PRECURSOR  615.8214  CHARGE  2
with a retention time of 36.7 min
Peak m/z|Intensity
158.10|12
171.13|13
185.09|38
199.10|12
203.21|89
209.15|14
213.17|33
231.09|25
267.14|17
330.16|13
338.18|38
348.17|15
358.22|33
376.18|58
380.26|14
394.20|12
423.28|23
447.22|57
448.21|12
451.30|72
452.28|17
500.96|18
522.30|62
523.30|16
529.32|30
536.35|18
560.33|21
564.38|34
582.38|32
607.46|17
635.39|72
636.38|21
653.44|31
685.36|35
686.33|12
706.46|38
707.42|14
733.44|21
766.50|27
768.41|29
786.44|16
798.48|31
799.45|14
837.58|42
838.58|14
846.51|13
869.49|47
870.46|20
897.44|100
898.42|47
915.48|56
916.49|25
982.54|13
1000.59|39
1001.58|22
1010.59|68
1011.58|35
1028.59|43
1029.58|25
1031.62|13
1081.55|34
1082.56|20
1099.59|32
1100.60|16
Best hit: ETYALAHELAL
Assignment confidence: very high, 99%
Molecular formula: C56H87N13O18
Calculated monoisotopic mass: 1229.6292 Da
Precursor error: -0.8 ppm
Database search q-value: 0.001
Precursor neutral mass: 1229.628 Da
Residues whose order the peaks leave open: E1-T2
Explained peaks:
  185.09 y2-H2O
  203.21 y2
  213.17 b2-H2O
  231.09 b2
  376.18 b3-H2O
  394.20 b3
  447.22 b4-H2O
  448.21 b4-H2O iso1
  500.96 y9^2+
  560.33 b5-H2O
  582.38 y5
  653.44 y6
  766.50 y7
  768.41 b7-H2O
  786.44 b7
  837.58 y8
  838.58 y8 iso1
  897.44 b8-H2O
  898.42 b8-H2O iso1
  915.48 b8
  916.49 b8 iso1
  982.54 y9-H2O
  1000.59 y9
  1001.58 y9 iso1
  1028.59 b9
  1029.58 b9 iso1
  1081.55 b10-H2O
  1082.56 b10-H2O iso1
  1099.59 b10
  1100.60 b10 iso1

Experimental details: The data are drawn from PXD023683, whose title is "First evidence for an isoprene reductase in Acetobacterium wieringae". The protease here was trypsin. The spectra come from Orbitrap Fusion Lumos, and fragmentation was by HCD. Expect fragment mass errors of up to 0.5 m/z.